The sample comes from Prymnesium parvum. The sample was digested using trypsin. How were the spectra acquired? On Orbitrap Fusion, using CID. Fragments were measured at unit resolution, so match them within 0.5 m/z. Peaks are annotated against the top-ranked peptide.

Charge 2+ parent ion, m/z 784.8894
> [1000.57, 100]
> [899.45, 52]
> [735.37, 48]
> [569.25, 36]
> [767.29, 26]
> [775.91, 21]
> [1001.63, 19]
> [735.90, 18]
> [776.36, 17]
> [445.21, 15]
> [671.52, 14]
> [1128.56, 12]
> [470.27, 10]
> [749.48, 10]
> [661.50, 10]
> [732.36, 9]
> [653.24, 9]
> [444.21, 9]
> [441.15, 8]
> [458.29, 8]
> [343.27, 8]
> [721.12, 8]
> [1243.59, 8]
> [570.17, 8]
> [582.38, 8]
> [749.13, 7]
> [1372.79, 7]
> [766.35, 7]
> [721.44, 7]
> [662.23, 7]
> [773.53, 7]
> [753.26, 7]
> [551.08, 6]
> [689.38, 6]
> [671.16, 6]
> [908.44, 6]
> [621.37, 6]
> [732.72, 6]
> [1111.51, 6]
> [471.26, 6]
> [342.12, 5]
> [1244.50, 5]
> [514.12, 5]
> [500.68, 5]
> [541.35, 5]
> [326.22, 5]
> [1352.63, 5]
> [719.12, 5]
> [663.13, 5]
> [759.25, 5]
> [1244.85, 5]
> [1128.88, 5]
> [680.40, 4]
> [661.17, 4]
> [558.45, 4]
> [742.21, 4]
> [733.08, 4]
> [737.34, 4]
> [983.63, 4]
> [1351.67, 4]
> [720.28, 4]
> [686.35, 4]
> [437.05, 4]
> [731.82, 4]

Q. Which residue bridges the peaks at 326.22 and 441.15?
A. Here the gap is 114.93, a match for aspartate (D) with its residue mass of 115.03.

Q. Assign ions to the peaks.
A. 445.21 y4, 661.50 y6 +SE, 1000.57 y9 +PLE, 1128.56 y10 +Q, 1243.59 y11 +D, 735.37 y13²⁺ +PE, 326.22 b3 +VPE, 441.15 b4 +D, 569.25 b5 +Q, 908.44 b8 +PLE, 1351.67 b12, 1111.51 y10-NH3, 541.35 a5, 775.91 precursor-H2O²⁺, 570.17 b5 isotope, 1001.63 y9 isotope, 1244.50 y11 isotope

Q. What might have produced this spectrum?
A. VPEDQPLESEQVAK
Confidence in the match: 99%

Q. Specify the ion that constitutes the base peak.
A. The m/z 1000.57 peak is y9, meaning the last 9 residues (PLESEQVAK), charge 1+.

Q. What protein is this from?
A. Protein translocase subunit SecA (AB1Y20_022758, A0AB34JJY2), residues 836 to 849.

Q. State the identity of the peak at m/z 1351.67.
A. The ion at m/z 1351.67 is b12, corresponding to the first 12 residues (VPEDQPLESEQV), charge 1+.

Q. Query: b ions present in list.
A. b3, b4, b5, b8 and b12.